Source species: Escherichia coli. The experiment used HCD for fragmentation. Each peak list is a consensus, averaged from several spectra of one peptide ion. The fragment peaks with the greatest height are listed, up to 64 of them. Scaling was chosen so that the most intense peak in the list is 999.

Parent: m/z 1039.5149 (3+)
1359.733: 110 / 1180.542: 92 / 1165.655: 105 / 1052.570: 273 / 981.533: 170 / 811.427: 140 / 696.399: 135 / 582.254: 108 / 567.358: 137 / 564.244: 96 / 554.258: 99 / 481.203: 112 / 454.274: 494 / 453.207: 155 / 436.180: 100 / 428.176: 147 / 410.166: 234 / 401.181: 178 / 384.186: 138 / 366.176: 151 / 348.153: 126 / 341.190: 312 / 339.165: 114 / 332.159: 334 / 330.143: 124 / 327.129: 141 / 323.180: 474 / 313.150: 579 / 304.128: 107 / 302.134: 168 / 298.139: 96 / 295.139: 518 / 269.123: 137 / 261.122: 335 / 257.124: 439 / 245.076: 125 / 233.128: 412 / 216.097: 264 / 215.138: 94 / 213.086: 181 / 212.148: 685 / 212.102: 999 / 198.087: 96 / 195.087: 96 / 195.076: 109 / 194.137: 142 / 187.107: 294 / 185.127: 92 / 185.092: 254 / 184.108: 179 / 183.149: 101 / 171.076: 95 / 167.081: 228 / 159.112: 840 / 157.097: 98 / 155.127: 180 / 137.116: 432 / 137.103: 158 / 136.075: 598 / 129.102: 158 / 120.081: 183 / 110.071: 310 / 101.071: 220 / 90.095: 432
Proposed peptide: SVDPNTASPYASYLQYGHIAGIDEILEGK[+8.0142] (strong)
PTMs: a heavy SILAC label on K29; Calculated monoisotopic mass: 3115.5230 Da; Share of listed intensity explained: 55%; Order not shown by the fragments: S1-V2, P4-Y16, G17-H18, G21-I22
Fragment matches: 101.071 (Imm-Q) | 110.071 (Imm-H) | 136.075 (Imm-Y) | 137.116 (y1-H2O) | 155.127 (y1) | 159.112 (a2) | 187.107 (b2) | 194.137 (y2-H2O) | 212.148 (y2) | 295.139 (internal PNT-H2O) | 302.134 (b3) | 313.150 (internal PNT) | 323.180 (y3-H2O) | 327.129 (internal DPN) | 330.143 (internal SPY-H2O) | 332.159 (internal PYA) | 341.190 (y3) | 348.153 (internal SPY) | 384.186 (internal PNTA) | 428.176 (internal DPNT) | 454.274 (y4) | 567.358 (y5) | 582.254 (internal PYASY) | 696.399 (y6) | 811.427 (y7) | 981.533 (y9) | 1052.570 (y10) | 1165.655 (y11) | 1359.733 (y13)